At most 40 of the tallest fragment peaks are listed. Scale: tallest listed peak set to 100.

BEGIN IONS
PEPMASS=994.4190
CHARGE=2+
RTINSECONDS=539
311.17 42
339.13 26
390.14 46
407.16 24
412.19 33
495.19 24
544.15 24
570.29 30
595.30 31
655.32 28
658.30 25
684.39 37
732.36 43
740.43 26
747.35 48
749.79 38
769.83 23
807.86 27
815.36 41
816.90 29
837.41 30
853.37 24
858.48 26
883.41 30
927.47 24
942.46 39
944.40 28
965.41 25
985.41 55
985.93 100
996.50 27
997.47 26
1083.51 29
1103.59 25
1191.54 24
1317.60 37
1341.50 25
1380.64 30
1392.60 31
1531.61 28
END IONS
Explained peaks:
- y(7), 732.36
- y(14)++, 769.83
- b(15), 1531.61
- parent-H2O++, 985.41
- parent-NH3++, 985.93
Peptide call: TSSSSC(cam)STHSSFSSTGQPR [60%]

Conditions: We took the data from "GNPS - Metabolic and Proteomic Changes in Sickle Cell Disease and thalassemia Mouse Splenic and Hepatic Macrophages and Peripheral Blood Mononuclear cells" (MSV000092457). The origin of the sample is Mus musculus. Experimental condition: material: spleen macrophages; health: beta-thalassemia; genotype: Hbbth3/+ (heterozygous beta1/beta2 globin deletion). The digest was prepared with trypsin. Run on timsTOF Pro 2.